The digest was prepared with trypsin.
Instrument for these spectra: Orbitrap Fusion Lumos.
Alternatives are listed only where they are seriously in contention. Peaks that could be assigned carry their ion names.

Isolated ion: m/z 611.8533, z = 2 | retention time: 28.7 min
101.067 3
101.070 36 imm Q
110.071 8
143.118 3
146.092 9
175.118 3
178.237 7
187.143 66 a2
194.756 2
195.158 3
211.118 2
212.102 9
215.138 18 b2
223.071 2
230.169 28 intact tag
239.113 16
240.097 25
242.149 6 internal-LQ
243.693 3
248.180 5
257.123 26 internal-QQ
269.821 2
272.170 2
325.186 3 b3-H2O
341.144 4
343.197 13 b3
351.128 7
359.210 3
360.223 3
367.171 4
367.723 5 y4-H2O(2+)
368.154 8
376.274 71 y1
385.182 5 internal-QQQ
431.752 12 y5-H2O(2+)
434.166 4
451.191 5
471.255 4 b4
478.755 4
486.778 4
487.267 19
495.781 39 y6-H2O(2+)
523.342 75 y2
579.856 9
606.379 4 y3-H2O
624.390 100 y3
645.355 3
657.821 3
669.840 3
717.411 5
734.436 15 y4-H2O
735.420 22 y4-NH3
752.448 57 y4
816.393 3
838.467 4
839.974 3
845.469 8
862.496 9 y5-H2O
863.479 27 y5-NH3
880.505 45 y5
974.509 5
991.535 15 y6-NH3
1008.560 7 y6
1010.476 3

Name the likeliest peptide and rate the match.
1. TLQQQTFK[TMT6plex]: confident, 99%

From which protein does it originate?
UV excision repair protein RAD23 (RAD23B, A0ABI7WU66), residues 7 to 14.

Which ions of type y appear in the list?
y1, y2, y3, y4, y5 and y6.

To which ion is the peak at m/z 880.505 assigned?
At m/z 880.505: y5, corresponding to the last 5 residues (QQTFK), charge 1+.

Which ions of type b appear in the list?
b2, b3 and b4.